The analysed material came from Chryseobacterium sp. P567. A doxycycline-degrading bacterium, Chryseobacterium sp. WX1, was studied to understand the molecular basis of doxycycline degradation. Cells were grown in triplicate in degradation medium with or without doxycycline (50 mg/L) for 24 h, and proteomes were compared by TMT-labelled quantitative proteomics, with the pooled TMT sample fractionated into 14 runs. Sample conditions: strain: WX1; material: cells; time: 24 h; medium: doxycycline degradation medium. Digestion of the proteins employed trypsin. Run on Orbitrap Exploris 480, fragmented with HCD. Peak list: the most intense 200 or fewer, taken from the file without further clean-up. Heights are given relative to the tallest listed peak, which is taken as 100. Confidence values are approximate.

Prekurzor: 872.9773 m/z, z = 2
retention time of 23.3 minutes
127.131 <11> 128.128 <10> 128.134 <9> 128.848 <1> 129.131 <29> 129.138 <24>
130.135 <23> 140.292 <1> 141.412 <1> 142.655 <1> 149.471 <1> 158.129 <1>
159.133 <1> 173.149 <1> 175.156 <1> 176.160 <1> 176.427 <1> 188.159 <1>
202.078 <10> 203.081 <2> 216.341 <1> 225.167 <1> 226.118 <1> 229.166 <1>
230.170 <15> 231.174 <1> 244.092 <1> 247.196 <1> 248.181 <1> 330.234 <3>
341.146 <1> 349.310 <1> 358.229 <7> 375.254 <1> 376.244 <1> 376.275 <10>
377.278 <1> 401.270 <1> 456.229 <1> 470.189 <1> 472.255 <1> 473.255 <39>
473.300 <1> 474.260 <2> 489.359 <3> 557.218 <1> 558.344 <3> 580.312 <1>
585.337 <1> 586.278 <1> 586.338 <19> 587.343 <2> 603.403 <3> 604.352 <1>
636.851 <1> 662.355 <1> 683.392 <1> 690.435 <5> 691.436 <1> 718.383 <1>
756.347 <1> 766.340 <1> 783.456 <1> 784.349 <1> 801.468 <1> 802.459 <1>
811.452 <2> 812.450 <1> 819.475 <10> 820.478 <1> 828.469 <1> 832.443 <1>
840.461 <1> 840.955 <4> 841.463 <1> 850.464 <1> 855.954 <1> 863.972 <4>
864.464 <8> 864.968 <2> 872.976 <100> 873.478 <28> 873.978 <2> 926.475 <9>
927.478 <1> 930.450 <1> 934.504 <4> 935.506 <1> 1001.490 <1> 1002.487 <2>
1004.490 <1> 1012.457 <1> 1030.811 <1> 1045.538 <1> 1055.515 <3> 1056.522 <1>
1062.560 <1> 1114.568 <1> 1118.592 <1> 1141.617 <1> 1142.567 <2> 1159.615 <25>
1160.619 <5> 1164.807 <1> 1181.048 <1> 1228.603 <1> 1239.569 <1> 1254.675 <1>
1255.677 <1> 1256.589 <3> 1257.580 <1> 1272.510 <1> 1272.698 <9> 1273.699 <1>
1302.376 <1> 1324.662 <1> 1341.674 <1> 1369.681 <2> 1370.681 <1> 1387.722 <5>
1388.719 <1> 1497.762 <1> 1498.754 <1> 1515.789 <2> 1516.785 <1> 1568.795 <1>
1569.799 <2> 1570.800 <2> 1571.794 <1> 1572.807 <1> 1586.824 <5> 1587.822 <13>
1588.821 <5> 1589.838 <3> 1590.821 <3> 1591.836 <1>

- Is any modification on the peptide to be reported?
  Yes. Mods: a TMT 6/10/11-plex tag on the N-terminus and a TMT 6/10/11-plex tag on K11.

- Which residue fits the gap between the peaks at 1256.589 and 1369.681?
  It works out to 113.092, which fits leucine or isoleucine (L/I) (residue mass 113.084).

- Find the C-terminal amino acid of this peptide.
  Lysine, i.e. K.

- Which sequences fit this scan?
  [+229.1629]-QDLPQDESNLK[+229.1629] 0.99

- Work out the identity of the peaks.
  127.131 (tag reporter); 128.128 (tag reporter); 128.134 (tag reporter); 129.131 (tag reporter); 129.138 (tag reporter); 130.135 (tag reporter); 226.118 (internal PQ); 230.170 (whole tag); 231.174 (whole tag isotope); 244.092 (internal QD); 330.234 (a1); 341.146 (internal PQD); 358.229 (b1); 376.275 (y1); 377.278 (y1 isotope); 456.229 (b2-NH3); 470.189 (internal PQDE); 473.255 (b2); 474.260 (b2 isotope); 489.359 (y2); 557.218 (internal PQDES); 558.344 (a3); 580.312 (y8^2+); 586.338 (b3); 587.343 (b3 isotope); 603.403 (y3); 636.851 (y9^2+); 683.392 (b4); 690.435 (y4); 691.436 (y4 isotope); 783.456 (a5); 801.468 (y5-H2O); 802.459 (y5-NH3); 811.452 (b5); 812.450 (b5 isotope); 819.475 (y5); 820.478 (y5 isotope); 863.972 (p-H2O^2+); 864.464 (p-NH3^2+); 864.968 (p-NH3^2+ isotope); 872.976 (p^2+); 873.478 (p^2+ isotope); 873.978 (p^2+ 2nd isotope); 926.475 (b6); 927.478 (b6 isotope); 934.504 (y6); 935.506 (y6 isotope); 1045.538 (y7-NH3); 1055.515 (b7); 1056.522 (b7 isotope); 1062.560 (y7); 1141.617 (y8-H2O); 1159.615 (y8); 1160.619 (y8 isotope); 1228.603 (a9); 1239.569 (b9-NH3); 1254.675 (y9-H2O); 1255.677 (y9-NH3); 1256.589 (b9); 1272.698 (y9); 1273.699 (y9 isotope); 1369.681 (b10); 1370.681 (b10 isotope); 1387.722 (y10); 1388.719 (y10 isotope)

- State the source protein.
  HTH cro/C1-type domain-containing protein (EU348_12830, A0A411DNR7, Chryseobacterium indologenes), residues 4 to 14; number of other genes with the same peptide: 3.

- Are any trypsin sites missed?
  No missed cleavages.

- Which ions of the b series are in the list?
  b1, b2, b3, b4, b5, b6, b7, b9 and b10.